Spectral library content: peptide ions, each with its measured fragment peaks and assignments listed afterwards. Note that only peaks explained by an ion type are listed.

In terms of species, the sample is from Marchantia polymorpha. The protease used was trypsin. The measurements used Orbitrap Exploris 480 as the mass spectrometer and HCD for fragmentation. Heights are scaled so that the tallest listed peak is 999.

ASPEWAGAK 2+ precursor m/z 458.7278
129.066	104	internal AG
129.102	541	y1-H2O+
130.086	202	y1-NH3+
131.081	547	a2+
147.113	297	y1+
157.097	78	internal SP-CO
159.076	373	b2+
159.091	93	immonium W
167.081	72	internal SP-H2O
185.092	57	internal SP
199.107	380	internal PE-CO
209.092	35	internal PE-H2O
218.149	79	y2+
227.102	418	internal PE
257.161	36	y3-H2O+
258.145	86	y3-NH3+
275.171	333	y3+
315.145	68	internal WAG
346.208	319	y4+
370.689	45	y7-H2O++
379.695	999	y7++
386.180	44	internal WAGA
413.182	139	internal PEW
484.218	91	internal PEWA
532.287	709	y5+
541.240	50	internal PEWAG
612.276	85	internal PEWAGA
643.318	134	y6-H2O+
661.329	742	y6+
758.382	521	y7+
Confidence: firm, 99%

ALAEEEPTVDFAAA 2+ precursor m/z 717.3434
120.081	999	immonium F
143.081	113	y2-H2O+
157.133	185	a2+
161.092	299	y2+
171.113	45	internal PT-CO
181.097	35	internal PT-H2O
185.128	214	b2+
191.118	30	internal FA-CO
199.108	47	internal PT
201.087	116	internal AE
215.102	39	internal VD
219.112	39	internal FA
232.129	39	y3+
235.107	73	internal DF-CO
256.165	72	b3+
259.093	57	internal EE
263.102	98	internal DF
330.129	78	internal AEE
334.140	94	internal DFA
385.208	58	b4+
388.135	30	internal EEE
405.177	41	internal DFAA
413.202	366	internal PTVD
459.170	57	internal AEEE
486.259	30	a5+
496.240	32	b5-H2O+
514.252	81	b5+
560.270	56	internal PTVDF
615.296	31	a6+
625.285	42	b6-H2O+
631.309	59	internal PTVDFA
643.293	221	b6+
823.383	60	b8-H2O+
841.391	75	b8+
922.446	39	b9-H2O+
940.459	60	b9+
1037.484	42	b10-H2O+
1055.488	210	b10+
Confidence: firm, 99%

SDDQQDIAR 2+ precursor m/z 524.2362
158.092	76	y1-NH3+
175.071	486	a2+
175.119	458	y1+
185.056	67	b2-H2O+
203.066	710	b2+
216.098	40	internal DQ-CO
229.129	128	y2-NH3+
231.062	90	internal DD
244.092	250	internal DQ
246.156	623	y2+
300.083	93	b3-H2O+
318.092	265	b3+
356.688	168	y6-H2O++
359.240	633	y3+
372.150	51	internal DQQ
428.139	44	b4-H2O+
446.151	74	b4+
474.266	832	y4+
584.316	100	y5-H2O+
585.298	247	y5-NH3+
602.324	999	y5+
712.372	48	y6-H2O+
713.356	477	y6-NH3+
730.381	427	y6+
828.380	113	y7-NH3+
845.410	654	y7+
960.439	110	y8+
Confidence: firm, 99%

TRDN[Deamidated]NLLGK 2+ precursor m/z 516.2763
129.102	575	y1-H2O+
130.086	269	y1-NH3+
147.113	386	y1+
186.123	235	y2-H2O+
187.107	116	y2-NH3+
200.139	17	internal NL-CO
204.134	999	y2+
228.134	21	internal NL
241.129	78	b2-NH3+
258.158	38	b2+
301.630	58	b5++
317.218	228	y3+
349.658	38	b6-NH3++
358.172	46	b6++
373.182	91	b3+
430.302	45	y4+
488.209	599	b4+
507.271	75	precursor-H2O++
544.345	104	y5+
574.259	21	a5+
585.224	38	b5-NH3+
602.252	772	b5+
659.373	30	y6+
687.341	456	a6+
698.310	24	b6-NH3+
715.335	959	b6+
774.397	58	y7+
800.425	444	a7+
828.419	445	b7+
857.448	88	a8+
885.440	223	b8+
Confidence: firm, 99%

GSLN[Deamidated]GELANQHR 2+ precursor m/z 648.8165
127.050	46	b2-H2O+
145.060	94	b2+
158.092	40	y1-NH3+
173.056	51	internal N[Deamidated]G
173.128	100	internal SL-CO
175.119	270	y1+
187.071	29	internal GE
201.123	27	internal SL
229.118	44	internal LN[Deamidated]
240.134	182	b3-H2O+
258.145	34	b3+
295.152	26	y2-NH3+
300.155	23	internal GEL
302.098	172	internal N[Deamidated]GE
312.177	145	y2+
369.702	79	y6++
415.179	85	internal LN[Deamidated]GE
423.209	22	y3-NH3+
425.219	27	y7-H2O++
434.226	28	y7++
440.236	93	y3+
462.734	183	y8++
511.243	47	y9-H2O++
511.737	73	y9-NH3++
520.249	304	y9++
537.253	45	y4-NH3+
541.225	33	b6-H2O+
554.278	305	y4+
559.233	27	b6+
567.781	34	y10-H2O++
576.791	57	y10++
608.290	45	y5-NH3+
625.315	602	y5+
640.306	35	precursor-NH3++
721.373	50	y6-NH3+
738.398	458	y6+
849.428	22	y7-H2O+
850.417	26	y7-NH3+
867.439	234	y7+
907.438	38	y8-NH3+
924.461	334	y8+
1021.483	84	y9-H2O+
1022.466	164	y9-NH3+
1039.489	999	y9+
1152.570	54	y10+
Confidence: firm, 99%

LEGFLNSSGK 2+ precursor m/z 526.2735
120.081	169	immonium F
129.102	114	y1-H2O+
130.086	41	y1-NH3+
147.113	98	y1+
177.102	65	internal GF-CO
186.123	63	y2-H2O+
187.071	32	internal EG
202.082	51	internal NS
204.134	106	y2+
205.097	60	internal GF
215.139	999	a2+
228.134	44	internal LN
233.165	20	internal FL-CO
243.133	417	b2+
261.158	18	internal FL
273.157	20	y3-H2O+
291.166	165	y3+
297.154	26	internal LNS-H2O
300.155	140	b3+
315.166	33	internal LNS
316.129	20	internal EGF-H2O
318.180	45	internal GFL
334.140	50	internal EGF
360.188	36	y4-H2O+
375.201	19	internal FLN
378.198	257	y4+
419.228	41	a4+
429.212	20	b4-H2O+
432.222	17	internal GFLN
447.223	19	b4+
474.231	41	y5-H2O+
475.214	71	y5-NH3+
492.240	364	y5+
587.312	21	y6-H2O+
588.298	31	y6-NH3+
605.324	338	y6+
752.391	100	y7+
791.404	54	y8-H2O+
792.391	60	y8-NH3+
809.414	992	y8+
920.445	122	y9-H2O+
938.456	343	y9+
Confidence: firm, 99%